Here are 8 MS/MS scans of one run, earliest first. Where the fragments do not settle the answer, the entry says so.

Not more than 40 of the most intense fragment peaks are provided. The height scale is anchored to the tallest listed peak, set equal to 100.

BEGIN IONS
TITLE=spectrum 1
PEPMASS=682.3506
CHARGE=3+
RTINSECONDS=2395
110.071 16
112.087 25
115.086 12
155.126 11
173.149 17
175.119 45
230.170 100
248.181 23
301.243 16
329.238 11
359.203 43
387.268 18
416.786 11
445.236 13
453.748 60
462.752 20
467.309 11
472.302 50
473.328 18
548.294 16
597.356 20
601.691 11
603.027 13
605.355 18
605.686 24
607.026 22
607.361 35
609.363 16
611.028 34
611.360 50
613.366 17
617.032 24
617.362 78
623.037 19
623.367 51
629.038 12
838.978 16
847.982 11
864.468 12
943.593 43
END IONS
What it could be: {"(tmt)-VK(tmt)SST(ph)PPRQS(ph)PSR": 0.80, "(tmt)-VK(tmt)SS(ph)TPPRQS(ph)PSR": 0.05}
Protein: Serine/arginine repetitive matrix protein 2 (SRRM2, Q9UQ35); Protein positions: 899-911; Neutral mass: 2044.030 Da
Peaks accounted for for the first candidate: 230.170 tag ion | 453.748 y(8)-H3PO4++ | 472.302 b(5)-H3PO4++ | 175.119 y(1) | 359.203 y(3) | 943.593 b(5)-H3PO4 | 112.087 immonium R-NH3 | 387.268 b(3)++ | 301.243 a(1) | 329.238 b(1)

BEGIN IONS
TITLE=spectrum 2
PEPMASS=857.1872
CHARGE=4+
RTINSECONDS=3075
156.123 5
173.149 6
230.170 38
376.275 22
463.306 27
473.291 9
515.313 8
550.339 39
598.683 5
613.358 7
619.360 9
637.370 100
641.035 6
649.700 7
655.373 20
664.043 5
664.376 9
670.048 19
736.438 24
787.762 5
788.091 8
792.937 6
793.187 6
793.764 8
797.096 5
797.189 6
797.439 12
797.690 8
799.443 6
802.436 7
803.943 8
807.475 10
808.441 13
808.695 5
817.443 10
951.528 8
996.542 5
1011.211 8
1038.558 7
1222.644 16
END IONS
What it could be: {"(tmt)-ERPVQS(ph)LK(tmt)TSRDTS(ph)PSSGSAVSSSK(tmt)": 0.20, "(tmt)-ERPVQSLK(tmt)TS(ph)RDTS(ph)PSSGSAVSSSK(tmt)": 0.20, "(tmt)-ERPVQSLK(tmt)T(ph)SRDTS(ph)PSSGSAVSSSK(tmt)": 0.10, "(tmt)-ERPVQSLK(tmt)TSRDT(ph)S(ph)PSSGSAVSSSK(tmt)": 0.10}
Neutral mass: 3424.720 Da
Peaks accounted for for the first candidate: 637.370 y(4) | 550.339 y(3) | 230.170 tag ion | 463.306 y(2) | 736.438 y(5) | 376.275 y(1) | 1222.644 y(11) | 807.475 y(6) | 619.360 y(4)-H2O | 951.528 y(8) | 515.313 b(2) | 1038.558 y(9)

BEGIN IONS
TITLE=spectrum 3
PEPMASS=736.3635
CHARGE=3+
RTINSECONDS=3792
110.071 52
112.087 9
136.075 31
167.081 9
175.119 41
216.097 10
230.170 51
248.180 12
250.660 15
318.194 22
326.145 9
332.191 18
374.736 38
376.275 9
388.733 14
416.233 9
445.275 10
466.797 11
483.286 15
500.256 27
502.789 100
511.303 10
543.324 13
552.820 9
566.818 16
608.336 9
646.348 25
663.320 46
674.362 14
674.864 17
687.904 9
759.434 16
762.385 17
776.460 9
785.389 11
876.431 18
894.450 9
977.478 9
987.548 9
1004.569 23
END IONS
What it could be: {"(tmt)-RNYILDQTNVYGS(ph)AQR": 0.99}
Precursor mass error: -2.2 ppm; Intensity explained: 71%; Protein: Heterogeneous nuclear ribonucleoprotein U-like protein 1 (HNRNPUL1, Q9BUJ2); Protein positions: 500-515; Neutral mass: 2206.069 Da; Stretches of unproven order: R1-N2, T8-N9, V10-Q15
Peaks accounted for: 502.789 b(6)++ | 230.170 tag ion | 663.320 y(6)-H3PO4 | 175.119 y(1) | 136.075 immonium Y | 500.256 y(5)-H3PO4 | 646.348 b(3)-NH3 | 1004.569 b(6) | 876.431 y(8)-H3PO4 | 332.191 b(3)++ | 762.385 y(7)-H3PO4 | 674.864 b(9)++ iso1 | 759.434 b(4)-NH3 | 566.818 b(7)++ | 250.660 b(2)++ | 483.286 b(2)-NH3 | 388.733 b(4)++ | 674.362 b(9)++ | 445.275 b(5)++ | 216.097 TN internal | 977.478 y(9)-H3PO4 | 608.336 b(8)-H2O++ | 987.548 b(6)-NH3 | 776.460 b(4) | 112.087 immonium R-NH3

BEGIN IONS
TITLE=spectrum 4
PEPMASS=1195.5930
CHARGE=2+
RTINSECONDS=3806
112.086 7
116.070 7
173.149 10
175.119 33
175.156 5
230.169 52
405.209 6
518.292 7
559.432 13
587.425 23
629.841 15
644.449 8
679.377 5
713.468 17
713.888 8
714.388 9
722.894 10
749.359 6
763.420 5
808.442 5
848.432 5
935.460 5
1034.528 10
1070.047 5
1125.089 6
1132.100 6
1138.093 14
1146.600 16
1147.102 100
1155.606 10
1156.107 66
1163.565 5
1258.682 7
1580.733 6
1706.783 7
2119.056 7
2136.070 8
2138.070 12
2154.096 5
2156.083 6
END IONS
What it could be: {"(tmt)-K(tmt)GS(ph)SGNASEVSVAC(cam)LTER": 0.50, "(tmt)-K(tmt)GSSGNAS(ph)EVSVAC(cam)LTER": 0.25, "(tmt)-K(tmt)GSS(ph)GNASEVSVAC(cam)LTER": 0.20}
Protein: Cytospin-A (SPECC1L, Q69YQ0); Protein positions: 382-399; Neutral mass: 2389.171 Da
Peaks accounted for for the first candidate: 230.169 tag ion | 175.119 y(1) | 587.425 b(1) | 713.468 b(3)-H3PO4 | 1146.600 parent-H3PO4++ | 629.841 b(9)-H3PO4++ | 559.432 a(1) | 722.894 b(11)-H3PO4++ | 1034.528 y(9) | 644.449 b(2) | 1258.682 b(9)-H3PO4 | 112.086 immonium R-NH3 | 518.292 y(4) | 749.359 y(6) | 405.209 y(3) | 679.377 b(10)-H3PO4++ | 935.460 y(8) | 848.432 y(7) | 1163.565 y(10)

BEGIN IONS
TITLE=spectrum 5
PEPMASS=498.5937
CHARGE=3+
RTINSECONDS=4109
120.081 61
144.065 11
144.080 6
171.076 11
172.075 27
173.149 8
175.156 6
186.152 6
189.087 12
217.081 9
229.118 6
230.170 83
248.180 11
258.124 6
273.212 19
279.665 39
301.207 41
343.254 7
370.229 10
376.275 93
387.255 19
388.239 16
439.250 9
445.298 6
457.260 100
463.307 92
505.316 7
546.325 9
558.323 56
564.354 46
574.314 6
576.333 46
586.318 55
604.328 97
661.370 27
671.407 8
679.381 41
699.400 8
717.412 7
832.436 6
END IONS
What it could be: {"(tmt)-ASS(ph)FLDTSK(tmt)": 0.98}
Precursor mass error: +0.8 ppm; Intensity explained: 69%; Protein: DmX-like protein 1 (DMXL1, Q9Y485); Protein positions: 1894-1902; Neutral mass: 1492.759 Da; Stretches of unproven order: S3-L5
Peaks accounted for: 457.260 b(3)-H3PO4 | 604.328 b(4)-H3PO4 | 376.275 y(1) | 463.307 y(2) | 230.170 tag ion | 120.081 immonium F | 564.354 y(3) | 679.381 y(4) | 301.207 b(1) | 661.370 y(4)-H2O | 273.212 a(1) | 388.239 b(2) | 189.087 TS internal | 171.076 TS-H2O internal | 370.229 b(2)-H2O | 217.081 DT internal | 717.412 b(5)-H3PO4 | 832.436 b(6)-H3PO4 | 445.298 y(2)-H2O | 229.118 LD internal

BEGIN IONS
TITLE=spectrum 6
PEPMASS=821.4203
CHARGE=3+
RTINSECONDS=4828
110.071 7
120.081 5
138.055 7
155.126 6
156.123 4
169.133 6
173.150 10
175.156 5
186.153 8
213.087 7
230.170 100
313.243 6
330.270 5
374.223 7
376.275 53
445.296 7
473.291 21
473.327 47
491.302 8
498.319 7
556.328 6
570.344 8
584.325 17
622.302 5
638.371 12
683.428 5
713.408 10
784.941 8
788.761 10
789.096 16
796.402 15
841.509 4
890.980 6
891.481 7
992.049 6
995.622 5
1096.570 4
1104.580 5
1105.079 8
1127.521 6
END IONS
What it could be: {"(ac)-S(ph)DK(tmt)PDMAEIEK(tmt)FDK(tmt)": 0.99}
Precursor mass error: -1.2 ppm; Intensity explained: 64%; Protein: Thymosin beta-4 (TMSB4X, P62328); Protein positions: 2-15; Neutral mass: 2461.239 Da; Stretches of unproven order: S1-D2, P4-D5, M6-E10
Peaks accounted for: 230.170 tag ion | 376.275 y(1) | 473.291 y(2)-H2O | 584.325 b(3)-H3PO4 | 789.096 parent-H3PO4+++ iso1 | 796.402 b(5)-H3PO4 | 638.371 y(3) | 713.408 y(12)+++ | 788.761 parent-H3PO4+++ | 784.941 y(9)++ | 570.344 DK(tmt)P internal | 491.302 y(2) | 498.319 y(4)++ | 891.481 y(11)++ iso1 | 1127.521 b(8)-H3PO4 | 890.980 y(11)++ | 120.081 immonium F | 995.622 y(4)

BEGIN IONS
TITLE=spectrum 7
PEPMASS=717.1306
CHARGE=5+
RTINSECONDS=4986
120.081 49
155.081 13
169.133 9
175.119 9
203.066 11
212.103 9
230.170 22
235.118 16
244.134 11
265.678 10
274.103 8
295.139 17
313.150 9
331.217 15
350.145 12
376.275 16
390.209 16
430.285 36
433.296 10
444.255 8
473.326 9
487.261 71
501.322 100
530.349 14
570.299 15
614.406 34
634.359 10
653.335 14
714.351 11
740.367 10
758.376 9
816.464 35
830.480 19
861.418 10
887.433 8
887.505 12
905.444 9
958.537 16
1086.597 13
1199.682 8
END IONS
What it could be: {"(tmt)-TVAISDAAQLPHDYC(cam)TT(ph)PGGTLFSTT(ph)PGGTR": 0.55, "(tmt)-TVAISDAAQLPHDYC(cam)T(ph)TPGGTLFSTT(ph)PGGTR": 0.15, "(tmt)-TVAISDAAQLPHDYC(cam)TTPGGT(ph)LFSTT(ph)PGGTR": 0.10, "(tmt)-TVAISDAAQLPHDY(ph)C(cam)TTPGGTLFSTT(ph)PGGTR": 0.10}
Protein: Eukaryotic translation initiation factor 4E-binding protein 2 (EIF4EBP2, Q13542); Protein positions: 21-51; Neutral mass: 3580.617 Da
Peaks accounted for for the first candidate: 501.322 b(3) | 487.261 y(5) | 120.081 immonium F | 430.285 b(2) | 816.464 b(6) | 614.406 b(4) | 230.170 tag ion | 390.209 y(4) | 235.118 PH internal | 958.537 b(8) | 331.217 b(1) | 570.299 y(6)-H3PO4 | 155.081 PG internal | 1086.597 b(9) | 350.145 PHD internal | 887.505 b(7) | 203.066 SD internal | 244.134 y(5)++ | 212.103 PGG internal | 313.150 PGGT internal | 175.119 y(1) | 473.326 a(3) | 758.376 y(8)-H3PO4 | 905.444 y(9)-H3PO4 | 1199.682 b(10) | 274.103 SDA internal

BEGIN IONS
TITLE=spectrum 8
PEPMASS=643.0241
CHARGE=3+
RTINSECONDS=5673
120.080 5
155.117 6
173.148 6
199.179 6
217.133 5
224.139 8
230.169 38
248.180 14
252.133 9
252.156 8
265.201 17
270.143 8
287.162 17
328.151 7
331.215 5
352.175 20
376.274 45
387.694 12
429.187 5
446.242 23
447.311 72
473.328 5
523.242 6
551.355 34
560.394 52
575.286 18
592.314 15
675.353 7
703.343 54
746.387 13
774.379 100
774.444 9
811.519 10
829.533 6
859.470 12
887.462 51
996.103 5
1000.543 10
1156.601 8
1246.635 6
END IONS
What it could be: {"(tmt)-TDEQALLS(ph)SILAK(tmt)": 0.60, "(tmt)-TDEQALLSS(ph)ILAK(tmt)": 0.40}
Protein: Ragulator complex protein LAMTOR1 (LAMTOR1, Q6IAA8); Protein positions: 48-60; Neutral mass: 1926.050 Da
Peaks accounted for for the first candidate: 774.379 b(5) | 447.311 y(2) | 703.343 b(4) | 560.394 y(3) | 887.462 b(6) | 376.274 y(1) | 230.169 tag ion | 446.242 b(2) | 575.286 b(3) | 746.387 a(5) | 859.470 a(6) | 1000.543 b(7) | 1156.601 b(9)-H3PO4 | 829.533 y(6)-H3PO4 | 331.215 b(1)

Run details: The origin of the sample is Homo sapiens. Sample details: material: biliary tract cancer cells; strain: KKU-100; time: 15 min; extract: Fe(III)-IMAC phosphopeptide enrichment. Digest: trypsin. Measurements were performed with Q Exactive as the instrument.